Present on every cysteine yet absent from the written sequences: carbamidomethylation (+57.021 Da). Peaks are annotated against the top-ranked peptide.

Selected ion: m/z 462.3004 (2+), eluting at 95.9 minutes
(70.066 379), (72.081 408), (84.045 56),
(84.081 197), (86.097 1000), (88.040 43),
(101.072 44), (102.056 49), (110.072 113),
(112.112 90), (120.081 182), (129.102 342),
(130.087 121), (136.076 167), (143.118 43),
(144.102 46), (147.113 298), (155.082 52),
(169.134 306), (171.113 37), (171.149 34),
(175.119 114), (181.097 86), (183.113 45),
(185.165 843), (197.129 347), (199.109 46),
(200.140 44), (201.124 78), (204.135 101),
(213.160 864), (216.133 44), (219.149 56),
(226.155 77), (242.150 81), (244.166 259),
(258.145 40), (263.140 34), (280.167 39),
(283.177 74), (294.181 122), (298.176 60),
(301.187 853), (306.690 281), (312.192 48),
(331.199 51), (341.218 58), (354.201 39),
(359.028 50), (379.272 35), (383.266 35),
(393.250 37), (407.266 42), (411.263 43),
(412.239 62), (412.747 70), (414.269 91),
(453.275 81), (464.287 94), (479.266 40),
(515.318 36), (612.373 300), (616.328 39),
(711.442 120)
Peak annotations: imm. P = 70.066, imm. V = 72.081, imm. K-NH3 = 84.081, imm. L/I = 86.097, y1-H2O = 129.102, y1-NH3 = 130.087, y1 = 147.113, internal PG = 155.082, internal VP-CO = 169.134, internal PT-CO = 171.113, internal PT-H2O = 181.097, a2 = 185.165, internal VP = 197.129, internal PT = 199.109, y2 = 204.135, b2 = 213.160, y3-H2O = 283.177, internal PTL-H2O = 294.181, y6-NH3^2 = 298.176, y3 = 301.187, y6^2 = 306.690, internal PTL = 312.192, internal VPTL = 411.263, y4 = 414.269, y5 = 515.318, y6 = 612.373, y7 = 711.442
Ranked matches:
  IVVPTLPGK (0.99)
Error: +1.2 ppm
Intensity explained: 75%
Backbone bonds with an ion: 7 of 8
Protein: Sorting nexin-3 (snx-3, Q9XW41)
Taxon: Caenorhabditis elegans
Precursor neutral mass: 922.586 Da

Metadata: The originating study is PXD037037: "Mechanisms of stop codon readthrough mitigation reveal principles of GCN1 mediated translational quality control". Species in the dataset: Caenorhabditis elegans and Homo sapiens. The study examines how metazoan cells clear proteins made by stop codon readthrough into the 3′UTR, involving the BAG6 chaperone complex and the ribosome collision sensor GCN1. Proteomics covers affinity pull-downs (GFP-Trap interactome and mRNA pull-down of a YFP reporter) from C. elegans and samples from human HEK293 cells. The digest was prepared with trypsin. Instrument: Q Exactive HF (fragmentation by HCD).